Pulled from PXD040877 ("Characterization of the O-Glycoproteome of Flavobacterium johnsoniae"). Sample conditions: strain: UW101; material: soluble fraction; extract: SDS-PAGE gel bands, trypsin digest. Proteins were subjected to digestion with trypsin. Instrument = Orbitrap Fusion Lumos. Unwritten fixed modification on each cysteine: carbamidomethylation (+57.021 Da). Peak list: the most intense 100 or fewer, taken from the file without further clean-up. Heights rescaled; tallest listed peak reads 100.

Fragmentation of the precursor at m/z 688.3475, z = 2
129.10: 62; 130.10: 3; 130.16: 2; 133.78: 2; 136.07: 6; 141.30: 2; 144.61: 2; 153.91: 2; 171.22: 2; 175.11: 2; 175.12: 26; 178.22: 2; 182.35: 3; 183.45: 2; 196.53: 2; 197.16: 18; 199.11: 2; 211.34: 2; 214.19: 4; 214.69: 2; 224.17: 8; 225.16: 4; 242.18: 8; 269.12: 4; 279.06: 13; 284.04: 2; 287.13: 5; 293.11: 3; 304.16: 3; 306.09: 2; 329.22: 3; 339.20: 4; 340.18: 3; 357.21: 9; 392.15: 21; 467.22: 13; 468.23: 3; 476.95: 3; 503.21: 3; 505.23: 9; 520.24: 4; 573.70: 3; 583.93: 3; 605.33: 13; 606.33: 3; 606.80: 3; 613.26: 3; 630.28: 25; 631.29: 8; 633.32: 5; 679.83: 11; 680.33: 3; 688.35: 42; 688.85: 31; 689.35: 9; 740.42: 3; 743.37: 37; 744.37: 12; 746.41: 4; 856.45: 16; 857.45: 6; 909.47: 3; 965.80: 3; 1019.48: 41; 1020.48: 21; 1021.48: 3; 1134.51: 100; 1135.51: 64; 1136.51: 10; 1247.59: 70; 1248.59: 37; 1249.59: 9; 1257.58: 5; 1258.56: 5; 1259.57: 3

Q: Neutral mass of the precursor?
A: (m/z − 1.00728) × 2 = 1374.680 Da.

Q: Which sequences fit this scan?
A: KLDM[+31.9898]IIYYER
Chance of being right: 0.90
Alternative assignments: nothing close

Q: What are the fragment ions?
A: 1134.51 y8+, 1247.59 y9+, 1135.51 y8+ isotope, 688.35 precursor++, 1019.48 y7+, 1248.59 y9+ isotope, 743.37 y5+, 688.85 precursor++ isotope, 175.12 y1+, 630.28 y4+, 1020.48 y7+ isotope, 392.15 int(LDM[+31.9898]), 856.45 y6+, 467.22 y3+, 605.33 a5+, 279.06 int(DM[+31.9898]), 744.37 y5+ isotope, 679.83 precursor-NH3++, 1136.51 y8+ 2nd isotope, 357.21 b3+, 505.23 int(LDM[+31.9898]I), 689.35 precursor++ 2nd isotope, 1249.59 y9+ 2nd isotope, 242.18 b2+, 631.29 y4+ isotope, 224.17 b2-H2O+, 857.45 y6+ isotope, 136.07 immonium Y, 633.32 b5+, 287.13 y2-NH3+, 214.19 a2+, 225.16 b2-NH3+, 339.20 b3-H2O+, 520.24 b4+, 746.41 b6+, 1021.48 y7+ 2nd isotope, 304.16 y2+, 680.33 precursor-NH3++ isotope, 468.23 y3+ isotope, 293.11 int(YE), 909.47 b7+, 503.21 b4-NH3+, 340.18 b3-NH3+, 606.33 a5+ isotope, 613.26 y4-NH3+, 329.22 a3+

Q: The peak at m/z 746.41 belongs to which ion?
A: You are looking at b6+ at m/z 746.41, which corresponds to the first 6 residues (KLDMII), charge 1+.

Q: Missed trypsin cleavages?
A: 1; cleavage was missed after K1.